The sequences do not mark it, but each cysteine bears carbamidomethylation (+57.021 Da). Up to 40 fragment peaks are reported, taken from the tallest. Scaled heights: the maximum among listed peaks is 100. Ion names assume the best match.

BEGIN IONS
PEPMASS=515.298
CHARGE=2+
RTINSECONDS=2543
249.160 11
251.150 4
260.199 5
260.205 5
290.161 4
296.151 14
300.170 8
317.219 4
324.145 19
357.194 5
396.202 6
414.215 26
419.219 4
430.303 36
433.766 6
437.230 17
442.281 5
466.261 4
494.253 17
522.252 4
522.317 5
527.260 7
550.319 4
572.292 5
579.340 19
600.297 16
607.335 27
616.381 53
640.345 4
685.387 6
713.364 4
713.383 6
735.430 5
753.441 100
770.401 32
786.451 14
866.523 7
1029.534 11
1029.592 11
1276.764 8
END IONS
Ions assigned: 260.199 = y2 +IK; 317.219 = y3 +G; 430.303 = y4 +I; 616.381 = y5 +W; 753.441 = y6 +H; 866.523 = y7 +L; 433.766 = y7^2; 414.215 = b3 +YLH; 600.297 = b4 +W; 713.383 = b5 +I; 357.194 = b5^2; 770.401 = b6 +G; 396.202 = b3-H2O; 249.160 = a2; 685.387 = a5; 1029.592 = precursor; 251.150 = int(LH); 296.151 = int(HW-CO); 300.170 = int(WI); 324.145 = int(HW); 437.230 = int(LHW); 494.253 = int(HWIG); 550.319 = int(LHWI)
Peptide matches: {"YLHWIGIK": "99%"}
Formula: C52H76N12O10
Theoretical neutral mass: 1028.5807 Da
Intensity explained: 75%
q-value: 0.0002
Order taken from the database: I7-K8

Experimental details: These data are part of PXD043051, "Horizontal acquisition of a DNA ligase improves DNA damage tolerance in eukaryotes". The biological source of the sample is Adineta vaga. Sample details: material: whole animal soluble protein extract. Protease: trypsin. The spectra were recorded on timsTOF Pro.